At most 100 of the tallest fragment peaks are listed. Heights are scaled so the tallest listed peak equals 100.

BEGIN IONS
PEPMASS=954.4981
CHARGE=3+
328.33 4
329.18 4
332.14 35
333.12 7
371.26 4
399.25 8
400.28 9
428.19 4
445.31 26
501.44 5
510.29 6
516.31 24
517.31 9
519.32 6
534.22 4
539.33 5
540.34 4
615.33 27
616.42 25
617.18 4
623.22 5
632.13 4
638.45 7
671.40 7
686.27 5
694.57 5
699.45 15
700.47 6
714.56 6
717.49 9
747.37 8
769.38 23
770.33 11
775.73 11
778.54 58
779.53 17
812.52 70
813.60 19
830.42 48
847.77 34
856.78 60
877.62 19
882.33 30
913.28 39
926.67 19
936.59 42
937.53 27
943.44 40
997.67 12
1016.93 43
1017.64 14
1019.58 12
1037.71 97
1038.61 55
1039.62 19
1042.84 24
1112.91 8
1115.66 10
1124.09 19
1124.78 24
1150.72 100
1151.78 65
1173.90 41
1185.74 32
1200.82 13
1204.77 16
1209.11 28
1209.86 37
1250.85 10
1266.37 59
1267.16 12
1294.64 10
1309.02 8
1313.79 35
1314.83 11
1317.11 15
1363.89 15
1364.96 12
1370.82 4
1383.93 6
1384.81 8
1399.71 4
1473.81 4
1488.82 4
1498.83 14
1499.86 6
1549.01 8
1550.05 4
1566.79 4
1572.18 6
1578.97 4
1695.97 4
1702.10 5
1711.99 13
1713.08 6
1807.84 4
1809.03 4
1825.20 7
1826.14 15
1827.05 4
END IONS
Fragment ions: y3 (332.14); y4 (445.31); y5 (516.31); y6 (615.33); y7 (778.54); y8 (877.62); y9 (1037.71); y9^2 (519.32); y10 (1150.72); y12 (1363.89); y14 (1549.01); y18^2 (1016.93); y24^2 (1317.11); b4 (400.28); b5 (501.44); b7 (717.49); b8 (830.42); b9 (943.44); b11 (1185.74); b12 (1313.79); b13 (1370.82); b13^2 (686.27); b14 (1498.83); b16 (1711.99); b16^2 (856.78); b17 (1825.20); b17^2 (913.28); b19^2 (1042.84); b21^2 (1173.90); b22^2 (1209.11); b24^2 (1294.64); y9-H2O (1019.58); b7-H2O (699.45); b8-H2O (812.52); b16-H2O^2 (847.77); b20^2 or y20^2 (1124.09); y5 isotope (517.31); b7-H2O isotope (700.47); y7 isotope (779.53); b8-H2O isotope (813.60); y9 isotope (1038.61); y10 isotope (1151.78); b12 isotope (1314.83); y12 isotope (1364.96); b14 isotope (1499.86); y14 isotope (1550.05); b16 isotope (1713.08)
Top hit: [+57.0215]-TAVATDTILNQQGQNVIC[+57.0215]VYVAIGQK
Chance of being right: 0.75
Alternative assignments: none of these [0.25]
Neutral mass: 2860.472 Da

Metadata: Derived from Populus tremula x Populus alba. Sample details: strain: INRA 717-1B4; material: leaf; extract: chitin bead affinity pull-down, SDS-PAGE gel slice in-gel tryptic digest. Protease used: trypsin. Measurements were performed with LTQ Orbitrap Velos as the instrument. Fragment tolerance: 0.5 m/z.